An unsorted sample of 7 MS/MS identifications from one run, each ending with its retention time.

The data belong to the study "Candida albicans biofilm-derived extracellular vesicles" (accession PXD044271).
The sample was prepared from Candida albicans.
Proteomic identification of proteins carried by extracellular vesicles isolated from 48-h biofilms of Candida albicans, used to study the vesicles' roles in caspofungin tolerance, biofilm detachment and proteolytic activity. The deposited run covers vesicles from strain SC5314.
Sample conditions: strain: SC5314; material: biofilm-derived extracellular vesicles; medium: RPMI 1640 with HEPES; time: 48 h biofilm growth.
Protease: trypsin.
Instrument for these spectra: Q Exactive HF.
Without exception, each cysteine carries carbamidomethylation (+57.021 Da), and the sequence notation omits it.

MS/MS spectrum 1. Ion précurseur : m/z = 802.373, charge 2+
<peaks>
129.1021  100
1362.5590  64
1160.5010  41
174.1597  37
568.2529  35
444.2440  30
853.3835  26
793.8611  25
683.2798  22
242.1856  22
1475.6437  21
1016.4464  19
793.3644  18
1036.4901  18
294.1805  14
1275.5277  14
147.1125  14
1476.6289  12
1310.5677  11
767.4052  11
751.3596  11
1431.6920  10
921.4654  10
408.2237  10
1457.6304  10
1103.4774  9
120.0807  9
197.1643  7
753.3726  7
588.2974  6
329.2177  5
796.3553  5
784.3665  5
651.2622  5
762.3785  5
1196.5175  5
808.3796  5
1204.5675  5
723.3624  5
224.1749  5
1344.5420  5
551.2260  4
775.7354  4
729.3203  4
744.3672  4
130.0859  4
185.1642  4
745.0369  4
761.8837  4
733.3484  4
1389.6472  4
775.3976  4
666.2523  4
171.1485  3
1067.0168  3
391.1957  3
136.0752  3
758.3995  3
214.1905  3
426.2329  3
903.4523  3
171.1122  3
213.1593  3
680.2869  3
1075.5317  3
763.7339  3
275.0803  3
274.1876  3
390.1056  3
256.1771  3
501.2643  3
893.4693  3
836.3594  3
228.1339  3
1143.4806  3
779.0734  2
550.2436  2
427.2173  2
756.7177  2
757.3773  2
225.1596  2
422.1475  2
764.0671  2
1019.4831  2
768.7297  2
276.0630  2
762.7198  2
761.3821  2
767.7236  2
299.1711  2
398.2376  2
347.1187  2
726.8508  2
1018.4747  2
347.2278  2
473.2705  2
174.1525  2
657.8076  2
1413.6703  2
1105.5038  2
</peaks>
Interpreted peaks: 129.1021 is y1-18; 1362.5590 is y12; 1160.5010 is y10; 568.2529 is y4; 444.2440 is b4; 853.3835 is y7; 793.8611 is prec-17^2+; 683.2798 is y5; 242.1856 is b2; 1475.6437 is y13; 1016.4464 is y8; 793.3644 is prec-18^2+; 1036.4901 is b10; 294.1805 is y2; 1275.5277 is y11; 147.1125 is y1; 1310.5677 is b12; 751.3596 is b7; 921.4654 is b9; 408.2237 is y3; 1457.6304 is b13; 1103.4774 is y9; 120.0807 is Imm-F; 588.2974 is b6; 329.2177 is b3; 1196.5175 is b11; 808.3796 is b8; 723.3624 is a7; 224.1749 is b2-18; 1344.5420 is y12-18; 551.2260 is y4-17; 729.3203 is b13^2+; 130.0859 is y1-17; 733.3484 is b7-18; 666.2523 is y5-17; 391.1957 is y3-17; 136.0752 is Imm-Y; 214.1905 is a2; 426.2329 is b4-18; 903.4523 is b9-18; 171.1122 is int. GI; 275.0803 is int. CN; 390.1056 is int. DCN; 501.2643 is b5; 893.4693 is a9; 836.3594 is y7-17; 1143.4806 is y10-17; 550.2436 is y4-18; 427.2173 is b4-17; 225.1596 is b2-17; 422.1475 is int. CNF; 1019.4831 is b10-18 iso1; 276.0630 is int. DC; 347.1187 is int. SDGS; 1018.4747 is b10-18; 473.2705 is a5
Call: KLSDGSYGIDCNFK
Confidence: secure, 99%
Lower-ranked matches: n/a
Retention time: 43.9 min

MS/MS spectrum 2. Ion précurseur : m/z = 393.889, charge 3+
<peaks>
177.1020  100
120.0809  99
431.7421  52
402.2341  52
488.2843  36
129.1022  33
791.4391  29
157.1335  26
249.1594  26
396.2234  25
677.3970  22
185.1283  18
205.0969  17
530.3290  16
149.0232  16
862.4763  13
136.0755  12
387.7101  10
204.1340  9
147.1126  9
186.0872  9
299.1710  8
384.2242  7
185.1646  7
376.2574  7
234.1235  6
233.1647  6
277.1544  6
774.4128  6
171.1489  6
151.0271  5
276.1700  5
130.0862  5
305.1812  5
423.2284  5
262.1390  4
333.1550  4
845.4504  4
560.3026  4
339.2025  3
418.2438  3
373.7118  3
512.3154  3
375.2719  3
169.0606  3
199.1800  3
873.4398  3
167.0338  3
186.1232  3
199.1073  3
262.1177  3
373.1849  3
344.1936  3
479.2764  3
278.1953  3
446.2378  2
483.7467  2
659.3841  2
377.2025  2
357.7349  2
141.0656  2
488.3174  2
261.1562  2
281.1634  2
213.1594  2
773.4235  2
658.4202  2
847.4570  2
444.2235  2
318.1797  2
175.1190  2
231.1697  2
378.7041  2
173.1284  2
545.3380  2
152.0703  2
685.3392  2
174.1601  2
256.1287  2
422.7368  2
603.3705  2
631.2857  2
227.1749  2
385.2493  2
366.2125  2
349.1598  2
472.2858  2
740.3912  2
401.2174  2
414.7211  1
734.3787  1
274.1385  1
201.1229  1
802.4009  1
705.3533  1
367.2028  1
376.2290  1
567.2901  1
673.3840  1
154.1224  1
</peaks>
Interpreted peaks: 177.1020 is a2; 120.0809 is Imm-F; 431.7421 is y8^2+; 402.2341 is y4; 488.2843 is y9^2+; 129.1022 is y1-18; 791.4391 is y7; 157.1335 is int. LA-28; 396.2234 is y7^2+; 677.3970 is y6; 185.1283 is int. LA; 205.0969 is b2; 530.3290 is y5; 862.4763 is y8; 387.7101 is y7-17^2+; 204.1340 is y2; 147.1126 is y1; 186.0872 is int. AN; 299.1710 is int. LAN; 384.2242 is y4-18; 234.1235 is int. NF-28; 774.4128 is y7-17; 276.1700 is int. FK; 130.0862 is y1-17; 305.1812 is y3; 423.2284 is y8-17^2+; 333.1550 is int. ANF; 845.4504 is y8-17; 339.2025 is y6^2+; 512.3154 is y5-18; 186.1232 is y2-18; 199.1073 is int. PT; 262.1177 is int. NF; 479.2764 is y9-18^2+; 446.2378 is int. FLAN; 659.3841 is y6-18; 773.4235 is y7-18; 318.1797 is b3; 256.1287 is int. PTG; 422.7368 is y8-18^2+
Call: GFLANFKPTGK
Confidence: secure, 99%
Lower-ranked matches: n/a
Retention time: 44.2 min

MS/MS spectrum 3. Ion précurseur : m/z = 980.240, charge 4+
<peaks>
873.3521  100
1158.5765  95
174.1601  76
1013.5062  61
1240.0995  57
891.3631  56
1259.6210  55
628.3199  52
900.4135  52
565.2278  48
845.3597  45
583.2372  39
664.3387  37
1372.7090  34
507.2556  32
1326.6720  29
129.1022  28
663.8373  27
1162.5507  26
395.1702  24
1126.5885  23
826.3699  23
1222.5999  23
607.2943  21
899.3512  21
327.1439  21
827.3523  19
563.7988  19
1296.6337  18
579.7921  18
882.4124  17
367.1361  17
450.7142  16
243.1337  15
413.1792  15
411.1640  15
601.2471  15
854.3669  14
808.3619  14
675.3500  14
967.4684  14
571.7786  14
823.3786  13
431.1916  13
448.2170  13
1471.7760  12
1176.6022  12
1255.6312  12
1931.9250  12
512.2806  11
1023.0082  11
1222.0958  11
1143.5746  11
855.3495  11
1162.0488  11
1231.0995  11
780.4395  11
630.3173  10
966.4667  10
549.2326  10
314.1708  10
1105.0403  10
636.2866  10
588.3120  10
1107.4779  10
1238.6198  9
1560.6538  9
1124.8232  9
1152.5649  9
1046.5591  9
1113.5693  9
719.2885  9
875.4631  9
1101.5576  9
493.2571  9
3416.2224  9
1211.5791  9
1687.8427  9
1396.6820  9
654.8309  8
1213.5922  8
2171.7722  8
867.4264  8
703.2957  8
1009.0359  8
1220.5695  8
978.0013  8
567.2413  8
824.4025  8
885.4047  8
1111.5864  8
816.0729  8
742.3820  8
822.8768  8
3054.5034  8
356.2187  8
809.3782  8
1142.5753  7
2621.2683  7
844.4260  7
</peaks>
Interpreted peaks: 1158.5765 is y10; 1013.5062 is b9; 1240.0995 is y22^2+; 1259.6210 is y11; 628.3199 is b11^2+; 900.4135 is b8; 664.3387 is b12^2+ iso1; 1372.7090 is y12; 507.2556 is b9^2+; 1326.6720 is b12; 129.1022 is y1-18; 663.8373 is b12^2+; 1162.5507 is y20^2+ iso1; 1126.5885 is b10; 563.7988 is b10^2+; 1296.6337 is y23^2+; 579.7921 is y10^2+; 882.4124 is b8-18; 450.7142 is b8^2+; 243.1337 is int. LE; 675.3500 is y5; 1471.7760 is y13; 1255.6312 is b11; 1931.9250 is y17; 512.2806 is y4; 1023.0082 is y18^2+; 1162.0488 is y20^2+; 1231.0995 is y22-18^2+; 630.3173 is y11^2+; 966.4667 is y17^2+; 314.1708 is int. LEA; 875.4631 is y7; 1211.5791 is y21^2+; 1687.8427 is y15; 1396.6820 is y25^2+; 654.8309 is b12-18^2+; 356.2187 is int. ILE; 844.4260 is y15^2+
Call: IGHFTESQILEALGVDYIDESEVLTPADTVYHIDK
Confidence: secure, 99%
Lower-ranked matches: n/a
Retention time: 81.2 min

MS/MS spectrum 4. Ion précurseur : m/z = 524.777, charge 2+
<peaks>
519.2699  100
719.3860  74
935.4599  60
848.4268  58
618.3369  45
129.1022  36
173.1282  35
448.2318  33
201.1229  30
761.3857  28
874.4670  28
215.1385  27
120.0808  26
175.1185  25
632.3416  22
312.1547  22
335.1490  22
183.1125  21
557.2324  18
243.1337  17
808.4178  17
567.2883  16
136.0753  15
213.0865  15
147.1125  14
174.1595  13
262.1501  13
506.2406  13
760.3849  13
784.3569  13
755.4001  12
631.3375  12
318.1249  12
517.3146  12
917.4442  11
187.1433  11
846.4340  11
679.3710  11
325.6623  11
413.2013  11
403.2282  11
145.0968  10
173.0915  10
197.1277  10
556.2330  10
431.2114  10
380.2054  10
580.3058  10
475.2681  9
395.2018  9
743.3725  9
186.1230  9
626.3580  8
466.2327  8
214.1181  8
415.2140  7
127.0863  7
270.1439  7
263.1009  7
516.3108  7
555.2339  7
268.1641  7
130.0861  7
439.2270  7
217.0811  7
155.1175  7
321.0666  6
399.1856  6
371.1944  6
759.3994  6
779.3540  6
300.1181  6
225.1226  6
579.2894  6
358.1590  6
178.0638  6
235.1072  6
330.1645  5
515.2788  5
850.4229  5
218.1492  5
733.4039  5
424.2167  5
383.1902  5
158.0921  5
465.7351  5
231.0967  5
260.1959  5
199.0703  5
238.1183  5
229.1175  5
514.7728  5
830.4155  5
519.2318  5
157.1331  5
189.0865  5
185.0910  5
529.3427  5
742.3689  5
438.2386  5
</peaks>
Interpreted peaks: 519.2699 is y4; 719.3860 is y6; 935.4599 is y8; 848.4268 is y7; 618.3369 is y5; 173.1282 is a2; 448.2318 is y3; 201.1229 is b2; 175.1185 is y1; 312.1547 is b3-18; 335.1490 is y2; 183.1125 is b2-18; 213.0865 is int. ET-18; 318.1249 is y2-17; 917.4442 is y8-18; 413.2013 is b4-18; 431.2114 is b4; 217.0811 is int. SE; 330.1645 is b3; 158.0921 is y1-17; 231.0967 is int. ET; 199.0703 is int. SE-18; 830.4155 is y7-18; 189.0865 is int. SE-28
Call: LSETVAICR
Confidence: secure, 99%
Lower-ranked matches: n/a
Retention time: 42.3 min

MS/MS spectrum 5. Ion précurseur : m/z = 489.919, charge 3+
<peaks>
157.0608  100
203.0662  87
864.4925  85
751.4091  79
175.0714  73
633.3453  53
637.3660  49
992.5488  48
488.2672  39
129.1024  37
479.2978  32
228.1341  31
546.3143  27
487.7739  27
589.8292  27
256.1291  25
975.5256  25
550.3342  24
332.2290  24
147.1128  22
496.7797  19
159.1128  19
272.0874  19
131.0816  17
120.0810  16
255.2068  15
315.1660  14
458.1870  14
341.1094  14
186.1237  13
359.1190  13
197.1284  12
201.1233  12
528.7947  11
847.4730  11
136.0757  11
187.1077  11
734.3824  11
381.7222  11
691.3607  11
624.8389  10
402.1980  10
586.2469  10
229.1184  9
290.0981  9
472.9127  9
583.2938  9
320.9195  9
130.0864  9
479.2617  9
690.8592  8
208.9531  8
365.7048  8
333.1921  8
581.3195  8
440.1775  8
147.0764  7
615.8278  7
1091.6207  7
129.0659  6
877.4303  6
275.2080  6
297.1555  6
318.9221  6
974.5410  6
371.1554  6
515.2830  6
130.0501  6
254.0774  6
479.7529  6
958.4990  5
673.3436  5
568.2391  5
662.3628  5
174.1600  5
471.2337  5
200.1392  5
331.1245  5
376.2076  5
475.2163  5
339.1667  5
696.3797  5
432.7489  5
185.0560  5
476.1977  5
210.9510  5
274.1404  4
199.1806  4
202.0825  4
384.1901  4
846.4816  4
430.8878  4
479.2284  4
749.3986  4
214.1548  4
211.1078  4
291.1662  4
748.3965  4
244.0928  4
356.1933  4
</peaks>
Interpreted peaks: 203.0662 is b2; 864.4925 is y8; 751.4091 is y7; 175.0714 is a2; 633.3453 is y12^2+; 637.3660 is y6; 992.5488 is y9; 488.2672 is y9-17^2+; 129.1024 is y1-18; 479.2978 is y4; 228.1341 is int. VQ; 546.3143 is y10^2+; 487.7739 is y9-18^2+; 589.8292 is y11^2+; 256.1291 is int. SSV-18; 975.5256 is y9-17; 550.3342 is y5; 332.2290 is y3; 147.1128 is y1; 496.7797 is y9^2+; 159.1128 is int. SV-28; 272.0874 is b3-18; 120.0810 is Imm-F; 315.1660 is int. SVQ; 458.1870 is b5-18; 186.1237 is int. GK; 359.1190 is b4-18; 847.4730 is y8-17; 187.1077 is int. SV; 734.3824 is y7-17; 691.3607 is y13^2+ iso1; 402.1980 is int. SSVQ; 586.2469 is b6-18; 290.0981 is b3; 130.0864 is y1-17; 690.8592 is y13^2+; 333.1921 is int. FGK; 581.3195 is y11-17^2+; 1091.6207 is y10; 275.2080 is y2; 297.1555 is int. SVQ-18; 974.5410 is y9-18; 200.1392 is int. VQ-28; 376.2076 is y7^2+; 432.7489 is y8^2+; 185.0560 is b2-18; 476.1977 is b5; 274.1404 is int. SSV; 202.0825 is int. NS; 846.4816 is y8-18; 356.1933 is int. QLN
Call: SDSSVQLNSAFGKK
Confidence: secure, 99%
Lower-ranked matches: n/a
Retention time: 38.5 min

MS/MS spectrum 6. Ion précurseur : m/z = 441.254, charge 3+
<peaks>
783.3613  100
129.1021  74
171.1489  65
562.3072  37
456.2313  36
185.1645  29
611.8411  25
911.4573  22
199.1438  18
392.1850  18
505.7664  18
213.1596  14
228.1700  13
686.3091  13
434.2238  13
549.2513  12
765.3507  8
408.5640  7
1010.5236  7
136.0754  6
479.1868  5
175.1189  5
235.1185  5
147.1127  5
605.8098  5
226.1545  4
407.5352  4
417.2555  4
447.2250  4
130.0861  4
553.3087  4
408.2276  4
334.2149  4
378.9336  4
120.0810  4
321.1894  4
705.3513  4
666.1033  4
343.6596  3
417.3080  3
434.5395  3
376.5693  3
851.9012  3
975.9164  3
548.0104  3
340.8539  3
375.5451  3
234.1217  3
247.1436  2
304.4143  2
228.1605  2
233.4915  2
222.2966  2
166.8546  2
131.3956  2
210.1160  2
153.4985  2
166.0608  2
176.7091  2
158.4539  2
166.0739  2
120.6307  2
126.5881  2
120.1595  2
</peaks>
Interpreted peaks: 783.3613 is y7; 129.1021 is y1-18; 171.1489 is a2; 562.3072 is y10^2+; 456.2313 is y8^2+; 185.1645 is int. VI-28; 611.8411 is y11^2+; 911.4573 is y8; 199.1438 is b2; 392.1850 is y7^2+; 505.7664 is y9^2+; 213.1596 is int. VI; 228.1700 is int. VK; 686.3091 is y6; 434.2238 is y4; 549.2513 is y5; 765.3507 is y7-18; 1010.5236 is y9; 479.1868 is int. PHDE; 235.1185 is int. PH; 147.1127 is y1; 226.1545 is int. KP; 447.2250 is y8-18^2+; 130.0861 is y1-17; 553.3087 is y10-18^2+; 408.2276 is y11^3+; 343.6596 is y6^2+
Call: VVIVKPHDEGTK
Confidence: secure, 99%
Lower-ranked matches: n/a
Retention time: 28.2 min

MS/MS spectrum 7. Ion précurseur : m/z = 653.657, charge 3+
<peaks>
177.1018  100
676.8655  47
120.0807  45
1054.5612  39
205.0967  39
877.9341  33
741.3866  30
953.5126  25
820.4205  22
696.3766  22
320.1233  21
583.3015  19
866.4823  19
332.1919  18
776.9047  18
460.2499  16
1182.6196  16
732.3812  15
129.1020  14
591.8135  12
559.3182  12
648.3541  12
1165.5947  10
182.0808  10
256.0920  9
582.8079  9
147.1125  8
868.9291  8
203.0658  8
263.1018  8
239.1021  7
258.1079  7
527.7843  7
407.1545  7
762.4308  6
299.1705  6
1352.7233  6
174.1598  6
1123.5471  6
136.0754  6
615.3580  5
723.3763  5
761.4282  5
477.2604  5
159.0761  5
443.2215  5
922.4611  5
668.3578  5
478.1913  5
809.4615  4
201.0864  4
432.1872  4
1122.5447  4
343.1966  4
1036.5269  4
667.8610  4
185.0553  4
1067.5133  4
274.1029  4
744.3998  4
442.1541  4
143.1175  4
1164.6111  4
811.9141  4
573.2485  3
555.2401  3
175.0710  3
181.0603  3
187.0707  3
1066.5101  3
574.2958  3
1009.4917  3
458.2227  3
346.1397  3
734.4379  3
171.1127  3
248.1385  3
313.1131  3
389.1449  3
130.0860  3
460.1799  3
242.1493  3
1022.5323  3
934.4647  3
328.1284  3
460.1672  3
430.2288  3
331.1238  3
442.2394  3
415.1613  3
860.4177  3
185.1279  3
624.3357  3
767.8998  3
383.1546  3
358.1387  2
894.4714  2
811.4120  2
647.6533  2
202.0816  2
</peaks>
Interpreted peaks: 177.1018 is a2; 676.8655 is y13^2+; 120.0807 is Imm-F; 1054.5612 is y10; 205.0967 is b2; 877.9341 is y17^2+; 741.3866 is y14^2+; 953.5126 is y9; 820.4205 is y16^2+; 696.3766 is y6; 320.1233 is b3; 583.3015 is y11-17^2+; 866.4823 is y8; 332.1919 is y3; 776.9047 is y15^2+; 460.2499 is y4; 1182.6196 is y11; 732.3812 is y14-18^2+; 129.1020 is y1-18; 591.8135 is y11^2+; 559.3182 is y5; 648.3541 is y12^2+; 1165.5947 is y11-17; 256.0920 is int. DSA-18; 582.8079 is y11-18^2+; 147.1125 is y1; 868.9291 is y17-18^2+; 203.0658 is int. DS; 263.1018 is int. FD; 258.1079 is int. AEG; 527.7843 is y10^2+; 407.1545 is b4; 299.1705 is int. GLQ; 1352.7233 is y13; 477.2604 is y9^2+; 159.0761 is int. SA; 443.2215 is y4-17; 668.3578 is y13-17^2+; 478.1913 is b5; 809.4615 is y7; 201.0864 is int. AE; 343.1966 is int. LQT; 667.8610 is y13-18^2+; 185.0553 is int. DS-18; 274.1029 is int. DSA; 143.1175 is int. GL-28; 1164.6111 is y11-18; 811.9141 is y16-17^2+; 175.0710 is int. DS-28; 187.0707 is int. EG; 171.1127 is int. GL; 389.1449 is b4-18; 130.0860 is y1-17; 460.1799 is b5-18; 242.1493 is int. LQ; 430.2288 is int. LQTS; 442.2394 is y4-18; 767.8998 is y15-18^2+; 811.4120 is y16-18^2+; 647.6533 is prec-18^3+
Call: GFDSAEGLQTSGLHVQGQK
Confidence: secure, 99%
Lower-ranked matches: n/a
Retention time: 45.7 min